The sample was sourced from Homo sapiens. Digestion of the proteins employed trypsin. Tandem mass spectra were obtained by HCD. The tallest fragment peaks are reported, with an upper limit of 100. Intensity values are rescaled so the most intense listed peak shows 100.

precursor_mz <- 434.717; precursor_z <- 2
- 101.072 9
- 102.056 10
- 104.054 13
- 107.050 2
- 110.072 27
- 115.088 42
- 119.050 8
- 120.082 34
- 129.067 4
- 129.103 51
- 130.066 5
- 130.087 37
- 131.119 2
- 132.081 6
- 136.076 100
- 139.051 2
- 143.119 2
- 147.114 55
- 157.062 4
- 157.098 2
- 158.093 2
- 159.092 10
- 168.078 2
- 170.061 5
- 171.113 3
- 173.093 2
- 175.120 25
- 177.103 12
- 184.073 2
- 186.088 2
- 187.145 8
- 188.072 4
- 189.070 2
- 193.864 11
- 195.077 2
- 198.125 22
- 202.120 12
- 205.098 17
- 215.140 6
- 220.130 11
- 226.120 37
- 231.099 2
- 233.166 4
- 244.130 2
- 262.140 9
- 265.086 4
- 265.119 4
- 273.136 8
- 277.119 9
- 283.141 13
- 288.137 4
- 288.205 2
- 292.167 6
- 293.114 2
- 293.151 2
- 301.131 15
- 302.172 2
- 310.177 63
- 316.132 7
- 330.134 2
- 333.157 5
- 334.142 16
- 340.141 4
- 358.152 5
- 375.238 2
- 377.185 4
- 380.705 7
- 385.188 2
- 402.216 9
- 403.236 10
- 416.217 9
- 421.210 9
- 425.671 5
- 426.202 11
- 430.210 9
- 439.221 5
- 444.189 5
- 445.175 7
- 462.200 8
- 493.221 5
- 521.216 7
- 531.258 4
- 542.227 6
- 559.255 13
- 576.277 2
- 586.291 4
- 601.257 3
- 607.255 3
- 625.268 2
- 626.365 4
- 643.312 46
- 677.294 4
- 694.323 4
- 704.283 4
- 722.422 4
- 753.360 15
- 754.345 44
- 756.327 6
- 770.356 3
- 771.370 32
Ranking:
#1 PQGFEYK (prob. 0.99)
Modified residues: none; Share of listed intensity explained: 66%; Measured neutral mass: 867.419 Da; Order taken from the database: none
Assigned peaks:
147.11,y1
310.18,y2
439.22,y3
586.29,y4
643.31,y5
771.37,y6
226.12,b2
283.14,b3
430.21,b4
559.26,b5
129.10,y1-H2O
130.09,y1-NH3
292.17,y2-H2O
293.15,y2-NH3
421.21,y3-H2O
753.36,y6-H2O
754.35,y6-NH3
377.19,y6-H2O++
542.23,b5-NH3
198.13,a2
402.22,a4
531.26,a5
426.20,parent-NH3++
158.09,int QG-CO
177.10,int GF-CO
186.09,int QG
205.10,int GF
265.12,int EY-CO
277.12,int FE
293.11,int EY
316.13,int GFE-H2O
333.16,int QGF
334.14,int GFE
462.20,int QGFE
101.07,Imm-Q
102.06,Imm-E
120.08,Imm-F
136.08,Imm-Y